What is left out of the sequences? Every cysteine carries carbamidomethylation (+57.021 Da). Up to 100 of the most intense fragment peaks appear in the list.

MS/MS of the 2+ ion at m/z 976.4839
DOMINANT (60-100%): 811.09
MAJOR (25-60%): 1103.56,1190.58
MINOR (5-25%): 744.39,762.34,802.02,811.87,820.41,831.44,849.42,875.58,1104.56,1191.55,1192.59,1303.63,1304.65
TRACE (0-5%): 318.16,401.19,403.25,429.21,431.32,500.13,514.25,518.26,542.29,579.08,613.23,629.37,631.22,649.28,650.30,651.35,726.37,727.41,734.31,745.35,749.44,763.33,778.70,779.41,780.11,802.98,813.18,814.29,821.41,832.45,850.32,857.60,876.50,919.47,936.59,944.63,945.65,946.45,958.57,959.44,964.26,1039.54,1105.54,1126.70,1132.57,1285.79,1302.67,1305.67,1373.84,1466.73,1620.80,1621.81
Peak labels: y16 2+ = 811.09, y12 = 1190.58, y11 = 1103.56, y12 isotope = 1191.55, y13 = 1303.63, y11 isotope = 1104.56, y17 2+ = 875.58, y13 isotope = 1304.65, b8 = 849.42, b7 = 762.34, y16-H2O 2+ = 802.02, b7-H2O = 744.39, y8 = 820.41, b8-H2O = 831.44, y6 = 650.30, b6 = 649.28, b8 isotope = 850.32, b7 isotope = 763.33, b13 = 1302.67, b6-H2O = 631.22, y7 = 749.44, b11 = 1132.57, b4 = 429.21, b8-H2O isotope = 832.45, b7-H2O isotope = 745.35, y6 isotope = 651.35
Rank 1: TTEPGYLSPSVAVATSM[Oxidation]PK
Confidence in the match: firm
Alternatives: none
Mods: oxidation on M17 | Elemental formula: C85H138N20O30S | Error: -3.9 ppm | Intensity explained: 76% | From protein: Probable cytosol aminopeptidase (pepA, P9WHT3) | Protein positions: 2-20 | Species: Mycobacterium tuberculosis

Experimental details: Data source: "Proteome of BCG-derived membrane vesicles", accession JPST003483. The sample originates from Mycobacterium tuberculosis variant bovis BCG. Sample conditions: strain: BCG; material: membrane vesicles; extract: SDS-PAGE in-gel tryptic digest. Proteins were subjected to digestion with trypsin. MS used: LTQ Orbitrap Velos Pro. The fragment scans are low resolution (about ±0.5 m/z).